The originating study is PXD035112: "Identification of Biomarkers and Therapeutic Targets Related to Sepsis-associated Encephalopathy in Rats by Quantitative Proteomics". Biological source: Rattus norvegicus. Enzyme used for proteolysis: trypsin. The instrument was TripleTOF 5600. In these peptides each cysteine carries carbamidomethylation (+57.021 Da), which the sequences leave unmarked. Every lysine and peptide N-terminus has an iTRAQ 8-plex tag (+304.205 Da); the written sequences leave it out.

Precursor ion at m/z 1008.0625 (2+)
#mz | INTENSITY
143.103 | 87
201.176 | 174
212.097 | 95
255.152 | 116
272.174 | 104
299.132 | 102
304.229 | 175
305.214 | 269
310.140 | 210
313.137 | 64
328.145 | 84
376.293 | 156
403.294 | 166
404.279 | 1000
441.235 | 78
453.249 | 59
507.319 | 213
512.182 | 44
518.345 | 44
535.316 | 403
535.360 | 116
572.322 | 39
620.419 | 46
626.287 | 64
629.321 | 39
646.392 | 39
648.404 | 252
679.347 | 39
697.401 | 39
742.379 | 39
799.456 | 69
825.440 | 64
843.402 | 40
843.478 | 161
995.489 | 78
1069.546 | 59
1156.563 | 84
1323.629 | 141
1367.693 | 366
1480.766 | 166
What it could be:
1. VMLPNSPETLGQATPR	strong
Theoretical neutral mass: 2014.0824 Da
Precursor mass error: +13.9 ppm
Taxon: Rattus norvegicus
Stretches of unproven order: P4-S6, P7-E8, T9-G11, Q12-T14, P15-R16
Fragment annotation: 272.174 (y2); 572.322 (y5); 843.478 (y8); 1069.546 (y10); 1367.693 (y13); 1480.766 (y14); 404.279 (b1); 535.316 (b2); 648.404 (b3); 376.293 (a1); 507.319 (a2); 620.419 (a3); 299.132 (internal PNS); 441.235 (internal PETL); 305.214 (whole tag)